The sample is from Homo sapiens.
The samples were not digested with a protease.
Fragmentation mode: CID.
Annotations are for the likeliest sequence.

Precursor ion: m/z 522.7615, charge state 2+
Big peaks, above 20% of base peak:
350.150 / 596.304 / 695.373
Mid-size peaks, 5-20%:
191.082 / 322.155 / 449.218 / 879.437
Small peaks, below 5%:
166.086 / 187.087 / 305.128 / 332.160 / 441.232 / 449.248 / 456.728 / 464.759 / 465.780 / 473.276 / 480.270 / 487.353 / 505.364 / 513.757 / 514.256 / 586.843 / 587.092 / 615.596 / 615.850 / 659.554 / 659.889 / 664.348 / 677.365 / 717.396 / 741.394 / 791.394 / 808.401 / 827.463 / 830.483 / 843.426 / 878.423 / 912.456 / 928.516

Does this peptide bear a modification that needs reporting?
Modifications to report: none.

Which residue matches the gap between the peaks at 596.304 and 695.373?
gap=99.069; residue=valine (V); residue mass=99.068

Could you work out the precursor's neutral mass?
1043.508 Da. Working: subtract the proton mass 1.00728 from the m/z, then multiply by 2.

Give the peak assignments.
166.086: y1 +F; 596.304: y6; 695.373: y7 +V; 441.232: y8²⁺ +W; 350.150: b2 +YW; 449.218: b3 +V; 664.348: b5 +SK; 808.401: b7 +GS; 879.437: b8 +A; 677.365: y7-H2O; 322.155: a2; 513.757: precursor-H2O²⁺; 514.256: precursor-H2O²⁺ isotope

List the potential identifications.
YWVSKGSAF
Conf.: 99%
Competing matches: none